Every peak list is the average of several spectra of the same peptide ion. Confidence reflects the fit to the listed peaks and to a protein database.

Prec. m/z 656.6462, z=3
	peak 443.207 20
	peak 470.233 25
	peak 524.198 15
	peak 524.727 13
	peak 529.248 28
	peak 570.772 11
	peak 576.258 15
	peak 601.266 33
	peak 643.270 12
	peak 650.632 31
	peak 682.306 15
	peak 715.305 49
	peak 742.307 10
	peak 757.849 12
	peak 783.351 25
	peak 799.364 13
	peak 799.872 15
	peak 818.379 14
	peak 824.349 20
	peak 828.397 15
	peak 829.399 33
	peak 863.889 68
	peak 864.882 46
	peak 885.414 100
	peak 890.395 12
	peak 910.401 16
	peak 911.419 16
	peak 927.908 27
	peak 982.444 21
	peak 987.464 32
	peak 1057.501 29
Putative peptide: LQESHSTQATGINMHADK (almost certain)
Chemical formula: C80H130N26O30S; Monoisotopic mass: 1966.9167 Da; Cleavages seen: 13 of 17
Fragment assignments:
y_4+: 470.233
y_5+: 601.266
y_6+: 715.305
y_7+: 828.397
y_8+: 885.414
y_8++: 443.207
y_10+: 1057.501
y_10++: 529.248
y_15++: 799.364
y_16++: 863.889
y_16+++: 576.258
y_17++: 927.908
b_6+: 682.306
b_7+: 783.351
b_8+: 911.419
b_9+: 982.444
b_11++: 570.772
b_15++: 818.379
p-H2O+++: 650.632
y_15++ iso1: 799.872

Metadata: Sample: Zea mays. Fragmentation was carried out by CID.